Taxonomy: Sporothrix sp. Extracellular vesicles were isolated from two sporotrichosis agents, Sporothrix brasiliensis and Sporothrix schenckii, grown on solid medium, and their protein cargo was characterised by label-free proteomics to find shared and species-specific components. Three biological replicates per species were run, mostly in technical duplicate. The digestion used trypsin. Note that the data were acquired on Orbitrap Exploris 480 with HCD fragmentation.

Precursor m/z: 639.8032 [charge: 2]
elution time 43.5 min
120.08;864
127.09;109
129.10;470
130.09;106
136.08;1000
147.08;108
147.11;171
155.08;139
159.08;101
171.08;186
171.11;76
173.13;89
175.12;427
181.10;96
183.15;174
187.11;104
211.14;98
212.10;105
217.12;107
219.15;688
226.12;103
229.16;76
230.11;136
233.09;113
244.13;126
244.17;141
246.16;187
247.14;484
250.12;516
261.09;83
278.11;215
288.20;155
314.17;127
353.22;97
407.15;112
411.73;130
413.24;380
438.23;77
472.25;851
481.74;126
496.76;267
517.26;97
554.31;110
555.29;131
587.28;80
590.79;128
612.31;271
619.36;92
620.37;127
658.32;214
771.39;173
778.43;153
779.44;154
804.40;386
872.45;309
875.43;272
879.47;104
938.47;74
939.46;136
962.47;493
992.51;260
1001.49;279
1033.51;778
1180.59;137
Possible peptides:
1) NYETIADPEAR	tentative
2) NYETLADPEAR	tentative
Precursor neutral mass: 1277.592 Da
Fragment annotation (best match):
136.08: imm(Y)
472.25: y4
250.12: a2
175.12: y1
872.45: y8
1001.49: y9
278.11: b2
658.32: y6
246.16: y2
771.39: y7
407.15: b3
261.09: b2-NH3
587.28: y5